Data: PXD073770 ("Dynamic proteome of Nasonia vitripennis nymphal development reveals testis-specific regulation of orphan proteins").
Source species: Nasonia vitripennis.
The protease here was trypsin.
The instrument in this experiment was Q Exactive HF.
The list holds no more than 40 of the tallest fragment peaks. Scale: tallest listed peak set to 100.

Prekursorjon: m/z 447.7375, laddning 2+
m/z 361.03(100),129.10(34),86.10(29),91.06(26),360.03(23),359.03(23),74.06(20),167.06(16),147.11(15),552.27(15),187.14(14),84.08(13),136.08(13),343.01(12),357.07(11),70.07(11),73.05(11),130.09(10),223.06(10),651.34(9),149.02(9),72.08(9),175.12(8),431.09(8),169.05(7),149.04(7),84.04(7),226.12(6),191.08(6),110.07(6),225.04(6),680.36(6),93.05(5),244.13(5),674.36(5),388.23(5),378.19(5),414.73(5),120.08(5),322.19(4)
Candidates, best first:
1) DKVTEFR [probable, 90%]
Mods: none
Theoretical neutral mass: 893.4607 Da
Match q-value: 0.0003
Organism: Nasonia vitripennis
Measured neutral mass: 893.460 Da
Residues the ladder does not order: D1-K2, T4-E5
Annotation: Imm-V (72.08); Imm-T (74.06); Imm-E-H2O (84.04); Imm-K-NH3 (84.08); Imm-F (120.08); y1 (175.12); b2-H2O (226.12); b2 (244.13); y2 (322.19); y4 (552.27); y5 (651.34)